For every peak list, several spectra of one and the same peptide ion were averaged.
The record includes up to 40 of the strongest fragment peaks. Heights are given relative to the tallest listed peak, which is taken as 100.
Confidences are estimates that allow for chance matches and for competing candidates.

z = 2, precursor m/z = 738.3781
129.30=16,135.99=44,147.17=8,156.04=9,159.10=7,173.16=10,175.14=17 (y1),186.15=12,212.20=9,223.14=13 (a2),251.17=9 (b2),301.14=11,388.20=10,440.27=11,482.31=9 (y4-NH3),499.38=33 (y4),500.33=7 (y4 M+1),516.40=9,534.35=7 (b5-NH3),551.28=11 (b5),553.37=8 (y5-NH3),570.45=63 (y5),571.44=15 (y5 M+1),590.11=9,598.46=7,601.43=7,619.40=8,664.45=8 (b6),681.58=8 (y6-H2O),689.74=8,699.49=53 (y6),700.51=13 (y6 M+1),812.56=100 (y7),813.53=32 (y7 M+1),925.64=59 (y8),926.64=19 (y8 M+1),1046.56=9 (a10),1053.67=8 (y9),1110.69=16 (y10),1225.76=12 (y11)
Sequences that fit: {"YSDGQILEAPNIR": "99%"}
PTMs: none
Monoisotopic mass: 1474.7416 Da
Share of listed intensity explained: 73%
Order not shown by the fragments: Y1-S2, P10-I12

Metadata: Organism: Zea mays. Tandem mass spectra were obtained by HCD. Low-resolution MS/MS; allow 0.5 m/z on fragment masses.